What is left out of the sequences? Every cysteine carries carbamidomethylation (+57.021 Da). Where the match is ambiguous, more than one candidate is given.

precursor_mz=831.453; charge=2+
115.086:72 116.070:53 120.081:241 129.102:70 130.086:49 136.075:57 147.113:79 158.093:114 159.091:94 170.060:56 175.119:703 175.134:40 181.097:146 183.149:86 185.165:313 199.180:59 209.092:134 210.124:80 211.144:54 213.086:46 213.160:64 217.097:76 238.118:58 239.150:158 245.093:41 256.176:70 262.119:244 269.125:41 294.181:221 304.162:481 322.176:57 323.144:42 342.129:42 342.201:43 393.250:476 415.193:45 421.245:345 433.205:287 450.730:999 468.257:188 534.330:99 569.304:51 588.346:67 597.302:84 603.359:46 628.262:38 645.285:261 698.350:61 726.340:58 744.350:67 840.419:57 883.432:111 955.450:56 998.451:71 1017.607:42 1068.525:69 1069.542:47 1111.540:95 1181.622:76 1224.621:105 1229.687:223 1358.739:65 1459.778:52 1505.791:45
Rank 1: [-17.0265]-QPLVLLDVRPDEER (confidence 0.98)
Calculated monoisotopic mass: 1660.8784 Da
Explained intensity: 71%
Cleavages seen: 9 of 13
From protein: Uncharacterized protein (CHLRE_17g718750v5, A0A2K3CQ70)
Marked peaks: y1 = 175.12 | y2 = 304.16 | y3 = 433.21 | y5 = 645.29 | y7(2+) = 450.73 | b2 = 209.09 | b3 = 322.18 | b4 = 421.25 | b5 = 534.33 | b9 = 1017.61 | b11 = 1229.69 | b12 = 1358.74 | y1-17 = 158.09 | y3-18 = 415.19 | y5-17 = 628.26 | y7-17 = 883.43 | y8-17 = 998.45 | y9-17 = 1111.54 | y10-17 = 1224.62 | a2 = 181.10 | a3 = 294.18 | a4 = 393.25 | int(PL-28) = 183.15 | int(LV-28) = 185.17 | int(PL) = 211.14 | int(PD) = 213.09 | int(LV) = 213.16 | int(VR) = 256.18 | int(PDE) = 342.13 | int(LLD) = 342.20 | int(DVRP) = 468.26

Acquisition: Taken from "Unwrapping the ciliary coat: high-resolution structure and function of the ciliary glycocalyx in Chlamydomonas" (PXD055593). The sample was sourced from Chlamydomonas reinhardtii. Sample conditions: strain: M32; genotype: wild type; material: isolated cilia. The proteins were cleaved with trypsin. The instrument was Q Exactive HF, and the fragmentation method was HCD.